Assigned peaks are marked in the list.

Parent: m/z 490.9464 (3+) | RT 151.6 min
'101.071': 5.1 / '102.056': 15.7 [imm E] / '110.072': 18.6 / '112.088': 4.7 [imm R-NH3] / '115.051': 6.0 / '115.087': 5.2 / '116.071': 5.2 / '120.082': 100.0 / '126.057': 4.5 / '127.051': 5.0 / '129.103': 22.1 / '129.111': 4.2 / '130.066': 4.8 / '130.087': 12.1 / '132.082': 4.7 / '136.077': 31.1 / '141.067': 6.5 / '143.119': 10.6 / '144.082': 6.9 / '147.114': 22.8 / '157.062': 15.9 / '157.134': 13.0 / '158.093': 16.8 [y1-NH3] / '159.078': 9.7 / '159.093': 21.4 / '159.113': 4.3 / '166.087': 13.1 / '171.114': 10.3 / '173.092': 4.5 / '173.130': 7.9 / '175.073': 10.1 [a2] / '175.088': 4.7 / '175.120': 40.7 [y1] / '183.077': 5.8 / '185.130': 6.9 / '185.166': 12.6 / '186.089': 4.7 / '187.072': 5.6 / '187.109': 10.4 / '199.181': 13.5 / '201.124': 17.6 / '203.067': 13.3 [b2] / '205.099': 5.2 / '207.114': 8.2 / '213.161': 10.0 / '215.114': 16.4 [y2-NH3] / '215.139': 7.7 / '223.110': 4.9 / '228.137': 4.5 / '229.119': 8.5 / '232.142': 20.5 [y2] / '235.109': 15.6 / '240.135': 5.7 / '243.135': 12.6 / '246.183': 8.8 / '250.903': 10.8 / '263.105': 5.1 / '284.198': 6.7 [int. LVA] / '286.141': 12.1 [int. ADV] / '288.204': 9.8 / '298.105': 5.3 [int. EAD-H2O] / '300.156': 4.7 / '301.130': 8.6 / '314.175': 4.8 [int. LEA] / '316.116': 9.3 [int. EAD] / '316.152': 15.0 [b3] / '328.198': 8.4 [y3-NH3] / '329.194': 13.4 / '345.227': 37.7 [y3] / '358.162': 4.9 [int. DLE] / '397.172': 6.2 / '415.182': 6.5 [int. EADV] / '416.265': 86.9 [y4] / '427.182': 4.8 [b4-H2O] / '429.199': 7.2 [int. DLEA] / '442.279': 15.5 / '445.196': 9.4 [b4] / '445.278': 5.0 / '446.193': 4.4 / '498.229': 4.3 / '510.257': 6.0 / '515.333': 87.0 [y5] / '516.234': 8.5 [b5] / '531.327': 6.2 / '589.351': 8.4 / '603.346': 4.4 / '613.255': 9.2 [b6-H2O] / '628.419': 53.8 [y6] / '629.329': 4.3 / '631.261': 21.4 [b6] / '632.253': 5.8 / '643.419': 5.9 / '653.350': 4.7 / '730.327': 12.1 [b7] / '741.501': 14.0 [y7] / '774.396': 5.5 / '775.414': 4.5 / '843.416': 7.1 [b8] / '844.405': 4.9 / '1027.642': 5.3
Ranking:
1. SDLEADVLLVAIGR (almost certain)
Precursor error: +5.7 ppm | Taxon: Candida albicans | Observed mass: 1469.817 Da | Order taken from the database: S1-D2

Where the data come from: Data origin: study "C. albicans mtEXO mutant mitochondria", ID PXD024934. The sample comes from Candida albicans. Sample conditions: material: isolated mitochondria; extract: FASP trypsin digest. Peptides were generated by digestion with trypsin. Measured on LTQ Orbitrap Elite (HCD).